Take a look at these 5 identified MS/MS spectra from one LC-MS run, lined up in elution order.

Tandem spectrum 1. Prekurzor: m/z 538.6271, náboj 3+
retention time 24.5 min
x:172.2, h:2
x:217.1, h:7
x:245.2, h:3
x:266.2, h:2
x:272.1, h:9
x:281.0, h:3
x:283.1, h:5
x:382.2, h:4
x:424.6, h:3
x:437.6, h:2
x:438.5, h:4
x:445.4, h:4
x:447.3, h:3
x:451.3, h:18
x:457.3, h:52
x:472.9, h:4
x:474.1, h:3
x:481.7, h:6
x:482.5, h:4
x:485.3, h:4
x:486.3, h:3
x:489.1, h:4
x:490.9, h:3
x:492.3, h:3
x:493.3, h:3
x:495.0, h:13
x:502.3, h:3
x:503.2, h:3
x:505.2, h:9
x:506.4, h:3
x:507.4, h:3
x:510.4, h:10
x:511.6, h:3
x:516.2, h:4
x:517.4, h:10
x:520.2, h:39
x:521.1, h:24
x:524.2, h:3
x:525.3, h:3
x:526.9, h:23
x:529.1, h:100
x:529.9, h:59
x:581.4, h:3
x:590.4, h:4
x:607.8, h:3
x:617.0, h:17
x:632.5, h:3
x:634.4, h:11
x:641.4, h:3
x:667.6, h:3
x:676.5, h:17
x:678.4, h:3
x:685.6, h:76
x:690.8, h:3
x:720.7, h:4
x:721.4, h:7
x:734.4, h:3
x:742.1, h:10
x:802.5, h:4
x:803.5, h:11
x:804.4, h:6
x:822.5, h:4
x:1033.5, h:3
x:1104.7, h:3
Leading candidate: MIHKAPNTSSTIVSK
Posterior probability: 0.99
Mods: none | Molecular formula: C69H120N20O22S | Mass error: -0.7 ppm | Protein's organism: Staphylococcus aureus | Order taken from the database: S10-I12, V13-S14
Peaks accounted for:
x:172.2, h:2, ann:unassigned
x:217.1, h:7, ann:unassigned
x:245.2, h:3, ann:b2
x:266.2, h:2, ann:unassigned
x:272.1, h:9, ann:unassigned
x:281.0, h:3, ann:unassigned
x:283.1, h:5, ann:unassigned
x:382.2, h:4, ann:b3
x:424.6, h:3, ann:unassigned
x:437.6, h:2, ann:unassigned
x:438.5, h:4, ann:unassigned
x:445.4, h:4, ann:unassigned
x:447.3, h:3, ann:b8^2+
x:451.3, h:18, ann:unassigned
x:457.3, h:52, ann:y13^3+
x:472.9, h:4, ann:unassigned
x:474.1, h:3, ann:unassigned
x:481.7, h:6, ann:unassigned
x:482.5, h:4, ann:unassigned
x:485.3, h:4, ann:unassigned
x:486.3, h:3, ann:unassigned
x:489.1, h:4, ann:unassigned
x:490.9, h:3, ann:b9^2+
x:492.3, h:3, ann:b4-18
x:493.3, h:3, ann:unassigned
x:495.0, h:13, ann:y14^3+
x:502.3, h:3, ann:unassigned
x:503.2, h:3, ann:unassigned
x:505.2, h:9, ann:unassigned
x:506.4, h:3, ann:unassigned
x:507.4, h:3, ann:unassigned
x:510.4, h:10, ann:b4
x:511.6, h:3, ann:unassigned
x:516.2, h:4, ann:unassigned
x:517.4, h:10, ann:y10^2+
x:520.2, h:39, ann:unassigned
x:521.1, h:24, ann:unassigned
x:524.2, h:3, ann:unassigned
x:525.3, h:3, ann:unassigned
x:526.9, h:23, ann:unassigned
x:529.1, h:100, ann:unassigned
x:529.9, h:59, ann:unassigned
x:581.4, h:3, ann:b5
x:590.4, h:4, ann:unassigned
x:607.8, h:3, ann:unassigned
x:617.0, h:17, ann:y12^2+
x:632.5, h:3, ann:unassigned
x:634.4, h:11, ann:y6
x:641.4, h:3, ann:b12^2+
x:667.6, h:3, ann:unassigned
x:676.5, h:17, ann:y13-18^2+
x:678.4, h:3, ann:b6
x:685.6, h:76, ann:y13^2+
x:690.8, h:3, ann:unassigned
x:720.7, h:4, ann:unassigned
x:721.4, h:7, ann:y7
x:734.4, h:3, ann:b14^2+
x:742.1, h:10, ann:y14^2+
x:802.5, h:4, ann:unassigned
x:803.5, h:11, ann:unassigned
x:804.4, h:6, ann:unassigned
x:822.5, h:4, ann:y8
x:1033.5, h:3, ann:y10
x:1104.7, h:3, ann:y11

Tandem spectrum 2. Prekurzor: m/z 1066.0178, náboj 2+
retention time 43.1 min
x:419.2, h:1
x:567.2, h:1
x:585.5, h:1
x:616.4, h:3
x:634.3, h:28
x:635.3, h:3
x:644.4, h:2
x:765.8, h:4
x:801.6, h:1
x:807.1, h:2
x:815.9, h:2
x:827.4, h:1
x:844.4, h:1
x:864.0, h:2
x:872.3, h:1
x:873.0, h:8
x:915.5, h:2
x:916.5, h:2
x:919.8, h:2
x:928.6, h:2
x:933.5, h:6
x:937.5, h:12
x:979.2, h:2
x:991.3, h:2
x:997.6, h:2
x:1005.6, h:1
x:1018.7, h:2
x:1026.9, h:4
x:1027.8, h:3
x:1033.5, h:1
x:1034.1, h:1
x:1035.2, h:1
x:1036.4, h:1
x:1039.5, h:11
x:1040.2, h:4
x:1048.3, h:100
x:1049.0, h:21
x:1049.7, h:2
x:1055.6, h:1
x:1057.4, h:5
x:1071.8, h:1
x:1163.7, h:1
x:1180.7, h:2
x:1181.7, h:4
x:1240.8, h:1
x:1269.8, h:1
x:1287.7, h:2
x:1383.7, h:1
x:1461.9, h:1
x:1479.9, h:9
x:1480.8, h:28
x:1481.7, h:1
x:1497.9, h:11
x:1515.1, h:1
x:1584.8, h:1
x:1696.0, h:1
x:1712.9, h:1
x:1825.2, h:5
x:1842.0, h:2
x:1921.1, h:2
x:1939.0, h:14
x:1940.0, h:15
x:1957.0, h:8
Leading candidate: QEENTIEVVRPSDSKEDR
Posterior probability: 0.99
Mods: none | Molecular formula: C86H143N27O36 | Mass error: +1.0 ppm | Protein's organism: Staphylococcus aureus | Order taken from the database: Q1-E2, N4-T5, I6-E7, V8-R10, P11-D13, S14-E16
Peaks accounted for:
x:419.2, h:1, ann:unassigned
x:567.2, h:1, ann:unassigned
x:585.5, h:1, ann:unassigned
x:616.4, h:3, ann:y5-18
x:634.3, h:28, ann:y5
x:635.3, h:3, ann:y5 13C
x:644.4, h:2, ann:unassigned
x:765.8, h:4, ann:y13^2+
x:801.6, h:1, ann:unassigned
x:807.1, h:2, ann:unassigned
x:815.9, h:2, ann:unassigned
x:827.4, h:1, ann:unassigned
x:844.4, h:1, ann:unassigned
x:864.0, h:2, ann:unassigned
x:872.3, h:1, ann:unassigned
x:873.0, h:8, ann:y15^2+
x:915.5, h:2, ann:unassigned
x:916.5, h:2, ann:unassigned
x:919.8, h:2, ann:unassigned
x:928.6, h:2, ann:y16-18^2+
x:933.5, h:6, ann:y8
x:937.5, h:12, ann:y16^2+
x:979.2, h:2, ann:b17^2+
x:991.3, h:2, ann:unassigned
x:997.6, h:2, ann:unassigned
x:1005.6, h:1, ann:unassigned
x:1018.7, h:2, ann:unassigned
x:1026.9, h:4, ann:unassigned
x:1027.8, h:3, ann:unassigned
x:1033.5, h:1, ann:unassigned
x:1034.1, h:1, ann:unassigned
x:1035.2, h:1, ann:unassigned
x:1036.4, h:1, ann:unassigned
x:1039.5, h:11, ann:unassigned
x:1040.2, h:4, ann:unassigned
x:1048.3, h:100, ann:unassigned
x:1049.0, h:21, ann:unassigned
x:1049.7, h:2, ann:unassigned
x:1055.6, h:1, ann:unassigned
x:1057.4, h:5, ann:unassigned
x:1071.8, h:1, ann:unassigned
x:1163.7, h:1, ann:unassigned
x:1180.7, h:2, ann:b10-18
x:1181.7, h:4, ann:b10-17
x:1240.8, h:1, ann:unassigned
x:1269.8, h:1, ann:unassigned
x:1287.7, h:2, ann:y11
x:1383.7, h:1, ann:unassigned
x:1461.9, h:1, ann:unassigned
x:1479.9, h:9, ann:b13-18
x:1480.8, h:28, ann:b13-17
x:1481.7, h:1, ann:b13-17 13C
x:1497.9, h:11, ann:b13
x:1515.1, h:1, ann:unassigned
x:1584.8, h:1, ann:unassigned
x:1696.0, h:1, ann:unassigned
x:1712.9, h:1, ann:unassigned
x:1825.2, h:5, ann:unassigned
x:1842.0, h:2, ann:b16
x:1921.1, h:2, ann:unassigned
x:1939.0, h:14, ann:b17-18
x:1940.0, h:15, ann:unassigned
x:1957.0, h:8, ann:b17

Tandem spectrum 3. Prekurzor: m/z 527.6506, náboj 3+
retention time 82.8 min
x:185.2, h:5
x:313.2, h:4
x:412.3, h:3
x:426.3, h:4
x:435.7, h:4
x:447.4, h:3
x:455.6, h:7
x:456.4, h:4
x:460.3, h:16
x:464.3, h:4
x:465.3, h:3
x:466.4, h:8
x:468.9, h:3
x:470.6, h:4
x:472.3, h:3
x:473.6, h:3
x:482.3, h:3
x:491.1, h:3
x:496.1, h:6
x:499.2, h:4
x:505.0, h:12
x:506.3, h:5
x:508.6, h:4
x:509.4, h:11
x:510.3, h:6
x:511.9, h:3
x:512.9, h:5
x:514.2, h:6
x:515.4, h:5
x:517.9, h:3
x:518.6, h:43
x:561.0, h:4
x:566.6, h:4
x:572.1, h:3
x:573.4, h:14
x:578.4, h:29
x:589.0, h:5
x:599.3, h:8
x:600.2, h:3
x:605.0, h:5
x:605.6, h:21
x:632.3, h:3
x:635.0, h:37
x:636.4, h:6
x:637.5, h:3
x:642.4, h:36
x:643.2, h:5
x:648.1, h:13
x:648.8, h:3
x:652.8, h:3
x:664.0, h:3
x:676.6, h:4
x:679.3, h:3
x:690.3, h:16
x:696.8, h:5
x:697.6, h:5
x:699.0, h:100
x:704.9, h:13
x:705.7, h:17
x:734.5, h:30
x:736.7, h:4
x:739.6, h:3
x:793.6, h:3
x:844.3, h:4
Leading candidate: LAQLVIDRVPSIEK
Posterior probability: 0.99
Mods: none | Molecular formula: C71H125N19O21 | Mass error: +0.1 ppm | Protein's organism: Staphylococcus aureus | Order taken from the database: V5-V9, P10-K14
Peaks accounted for:
x:185.2, h:5, ann:b2
x:313.2, h:4, ann:b3
x:412.3, h:3, ann:unassigned
x:426.3, h:4, ann:b4
x:435.7, h:4, ann:unassigned
x:447.4, h:3, ann:unassigned
x:455.6, h:7, ann:unassigned
x:456.4, h:4, ann:unassigned
x:460.3, h:16, ann:unassigned
x:464.3, h:4, ann:unassigned
x:465.3, h:3, ann:unassigned
x:466.4, h:8, ann:unassigned
x:468.9, h:3, ann:unassigned
x:470.6, h:4, ann:unassigned
x:472.3, h:3, ann:unassigned
x:473.6, h:3, ann:unassigned
x:482.3, h:3, ann:unassigned
x:491.1, h:3, ann:unassigned
x:496.1, h:6, ann:unassigned
x:499.2, h:4, ann:unassigned
x:505.0, h:12, ann:b9^2+
x:506.3, h:5, ann:unassigned
x:508.6, h:4, ann:unassigned
x:509.4, h:11, ann:unassigned
x:510.3, h:6, ann:unassigned
x:511.9, h:3, ann:unassigned
x:512.9, h:5, ann:unassigned
x:514.2, h:6, ann:unassigned
x:515.4, h:5, ann:unassigned
x:517.9, h:3, ann:unassigned
x:518.6, h:43, ann:unassigned
x:561.0, h:4, ann:unassigned
x:566.6, h:4, ann:unassigned
x:572.1, h:3, ann:unassigned
x:573.4, h:14, ann:y5
x:578.4, h:29, ann:y10^2+
x:589.0, h:5, ann:unassigned
x:599.3, h:8, ann:unassigned
x:600.2, h:3, ann:unassigned
x:605.0, h:5, ann:unassigned
x:605.6, h:21, ann:unassigned
x:632.3, h:3, ann:unassigned
x:635.0, h:37, ann:y11^2+
x:636.4, h:6, ann:unassigned
x:637.5, h:3, ann:unassigned
x:642.4, h:36, ann:unassigned
x:643.2, h:5, ann:unassigned
x:648.1, h:13, ann:unassigned
x:648.8, h:3, ann:unassigned
x:652.8, h:3, ann:unassigned
x:664.0, h:3, ann:unassigned
x:676.6, h:4, ann:unassigned
x:679.3, h:3, ann:unassigned
x:690.3, h:16, ann:y12-18^2+ or y12-17^2+
x:696.8, h:5, ann:unassigned
x:697.6, h:5, ann:unassigned
x:699.0, h:100, ann:y12^2+
x:704.9, h:13, ann:unassigned
x:705.7, h:17, ann:unassigned
x:734.5, h:30, ann:y13^2+
x:736.7, h:4, ann:unassigned
x:739.6, h:3, ann:unassigned
x:793.6, h:3, ann:unassigned
x:844.3, h:4, ann:unassigned

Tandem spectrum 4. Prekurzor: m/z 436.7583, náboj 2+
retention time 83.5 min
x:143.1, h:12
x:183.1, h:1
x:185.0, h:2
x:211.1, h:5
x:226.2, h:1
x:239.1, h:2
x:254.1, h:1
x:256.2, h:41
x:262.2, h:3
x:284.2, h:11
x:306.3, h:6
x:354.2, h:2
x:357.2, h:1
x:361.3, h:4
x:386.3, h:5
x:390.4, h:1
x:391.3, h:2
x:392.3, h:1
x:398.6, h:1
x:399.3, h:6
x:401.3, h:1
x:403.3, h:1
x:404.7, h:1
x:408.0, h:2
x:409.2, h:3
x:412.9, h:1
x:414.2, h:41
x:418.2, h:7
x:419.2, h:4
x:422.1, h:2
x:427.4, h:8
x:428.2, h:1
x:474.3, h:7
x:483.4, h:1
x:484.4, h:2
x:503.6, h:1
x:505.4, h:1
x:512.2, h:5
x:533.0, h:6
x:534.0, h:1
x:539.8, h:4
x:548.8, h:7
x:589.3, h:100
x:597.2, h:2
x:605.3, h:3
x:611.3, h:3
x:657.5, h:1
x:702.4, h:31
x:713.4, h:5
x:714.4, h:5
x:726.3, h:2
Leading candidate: AVIDLVDK
Posterior probability: 0.99
Mods: none | Molecular formula: C39H69N9O13 | Mass error: +0.6 ppm | Protein's organism: Staphylococcus aureus | Order taken from the database: A1-V2
Peaks accounted for:
x:143.1, h:12, ann:a2
x:183.1, h:1, ann:unassigned
x:185.0, h:2, ann:unassigned
x:211.1, h:5, ann:unassigned
x:226.2, h:1, ann:unassigned
x:239.1, h:2, ann:unassigned
x:254.1, h:1, ann:unassigned
x:256.2, h:41, ann:a3
x:262.2, h:3, ann:y2
x:284.2, h:11, ann:b3
x:306.3, h:6, ann:unassigned
x:354.2, h:2, ann:unassigned
x:357.2, h:1, ann:unassigned
x:361.3, h:4, ann:y3
x:386.3, h:5, ann:unassigned
x:390.4, h:1, ann:unassigned
x:391.3, h:2, ann:unassigned
x:392.3, h:1, ann:unassigned
x:398.6, h:1, ann:unassigned
x:399.3, h:6, ann:b4
x:401.3, h:1, ann:unassigned
x:403.3, h:1, ann:unassigned
x:404.7, h:1, ann:unassigned
x:408.0, h:2, ann:unassigned
x:409.2, h:3, ann:unassigned
x:412.9, h:1, ann:unassigned
x:414.2, h:41, ann:unassigned
x:418.2, h:7, ann:unassigned
x:419.2, h:4, ann:unassigned
x:422.1, h:2, ann:unassigned
x:427.4, h:8, ann:unassigned
x:428.2, h:1, ann:unassigned
x:474.3, h:7, ann:y4
x:483.4, h:1, ann:unassigned
x:484.4, h:2, ann:unassigned
x:503.6, h:1, ann:unassigned
x:505.4, h:1, ann:unassigned
x:512.2, h:5, ann:b5
x:533.0, h:6, ann:unassigned
x:534.0, h:1, ann:unassigned
x:539.8, h:4, ann:unassigned
x:548.8, h:7, ann:unassigned
x:589.3, h:100, ann:y5
x:597.2, h:2, ann:unassigned
x:605.3, h:3, ann:unassigned
x:611.3, h:3, ann:b6
x:657.5, h:1, ann:unassigned
x:702.4, h:31, ann:y6
x:713.4, h:5, ann:unassigned
x:714.4, h:5, ann:unassigned
x:726.3, h:2, ann:b7

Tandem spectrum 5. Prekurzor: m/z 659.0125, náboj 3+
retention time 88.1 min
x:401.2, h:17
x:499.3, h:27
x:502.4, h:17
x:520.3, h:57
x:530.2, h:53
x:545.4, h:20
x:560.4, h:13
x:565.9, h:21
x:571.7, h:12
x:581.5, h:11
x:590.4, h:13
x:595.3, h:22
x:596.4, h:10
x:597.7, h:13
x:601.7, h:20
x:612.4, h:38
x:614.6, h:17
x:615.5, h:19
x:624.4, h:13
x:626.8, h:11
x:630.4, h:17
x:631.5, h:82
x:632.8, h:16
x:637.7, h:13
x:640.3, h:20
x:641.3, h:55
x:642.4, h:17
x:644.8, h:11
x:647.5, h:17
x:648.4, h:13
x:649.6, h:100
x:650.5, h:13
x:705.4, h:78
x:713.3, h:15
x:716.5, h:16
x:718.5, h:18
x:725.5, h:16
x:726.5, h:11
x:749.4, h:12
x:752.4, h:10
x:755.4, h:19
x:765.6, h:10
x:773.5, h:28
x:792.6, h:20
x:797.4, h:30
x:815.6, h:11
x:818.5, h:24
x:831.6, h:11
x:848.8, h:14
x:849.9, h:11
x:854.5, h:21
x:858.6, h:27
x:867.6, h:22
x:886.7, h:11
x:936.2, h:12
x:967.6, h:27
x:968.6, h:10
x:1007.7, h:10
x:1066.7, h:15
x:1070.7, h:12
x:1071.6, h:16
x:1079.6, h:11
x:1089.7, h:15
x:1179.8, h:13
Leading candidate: LQQLSNEYILGGVNSPSR
Posterior probability: 0.90
Mods: none | Molecular formula: C85H139N25O29 | Mass error: -0.7 ppm | Protein's organism: Staphylococcus aureus | Order taken from the database: L1-Q2, Q3-I9, G12-V13, S15-R18
Peaks accounted for:
x:401.2, h:17, ann:unassigned
x:499.3, h:27, ann:unassigned
x:502.4, h:17, ann:unassigned
x:520.3, h:57, ann:unassigned
x:530.2, h:53, ann:unassigned
x:545.4, h:20, ann:b9^2+
x:560.4, h:13, ann:y5
x:565.9, h:21, ann:unassigned
x:571.7, h:12, ann:unassigned
x:581.5, h:11, ann:unassigned
x:590.4, h:13, ann:unassigned
x:595.3, h:22, ann:unassigned
x:596.4, h:10, ann:unassigned
x:597.7, h:13, ann:unassigned
x:601.7, h:20, ann:unassigned
x:612.4, h:38, ann:unassigned
x:614.6, h:17, ann:unassigned
x:615.5, h:19, ann:unassigned
x:624.4, h:13, ann:unassigned
x:626.8, h:11, ann:unassigned
x:630.4, h:17, ann:b11^2+
x:631.5, h:82, ann:unassigned
x:632.8, h:16, ann:unassigned
x:637.7, h:13, ann:unassigned
x:640.3, h:20, ann:unassigned
x:641.3, h:55, ann:y6-18
x:642.4, h:17, ann:y6-18 13C
x:644.8, h:11, ann:unassigned
x:647.5, h:17, ann:unassigned
x:648.4, h:13, ann:unassigned
x:649.6, h:100, ann:unassigned
x:650.5, h:13, ann:unassigned
x:705.4, h:78, ann:unassigned
x:713.3, h:15, ann:unassigned
x:716.5, h:16, ann:y7
x:718.5, h:18, ann:unassigned
x:725.5, h:16, ann:unassigned
x:726.5, h:11, ann:unassigned
x:749.4, h:12, ann:unassigned
x:752.4, h:10, ann:unassigned
x:755.4, h:19, ann:y8-18
x:765.6, h:10, ann:b14^2+
x:773.5, h:28, ann:y8
x:792.6, h:20, ann:unassigned
x:797.4, h:30, ann:unassigned
x:815.6, h:11, ann:unassigned
x:818.5, h:24, ann:unassigned
x:831.6, h:11, ann:unassigned
x:848.8, h:14, ann:unassigned
x:849.9, h:11, ann:unassigned
x:854.5, h:21, ann:unassigned
x:858.6, h:27, ann:unassigned
x:867.6, h:22, ann:y16^2+
x:886.7, h:11, ann:unassigned
x:936.2, h:12, ann:unassigned
x:967.6, h:27, ann:unassigned
x:968.6, h:10, ann:unassigned
x:1007.7, h:10, ann:unassigned
x:1066.7, h:15, ann:unassigned
x:1070.7, h:12, ann:unassigned
x:1071.6, h:16, ann:unassigned
x:1079.6, h:11, ann:unassigned
x:1089.7, h:15, ann:b9
x:1179.8, h:13, ann:unassigned

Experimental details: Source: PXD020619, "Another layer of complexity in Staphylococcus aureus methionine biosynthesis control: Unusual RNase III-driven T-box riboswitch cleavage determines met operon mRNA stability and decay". The analysed material came from Staphylococcus aureus subsp. aureus str. Newman. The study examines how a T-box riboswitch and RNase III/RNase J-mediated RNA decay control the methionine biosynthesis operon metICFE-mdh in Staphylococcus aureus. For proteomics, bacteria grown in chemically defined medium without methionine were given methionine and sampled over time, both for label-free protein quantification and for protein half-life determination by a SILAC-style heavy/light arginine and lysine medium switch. The peptides come from proteins digested with trypsin. Fragmented using CID. Fragment tolerance: 0.5 m/z.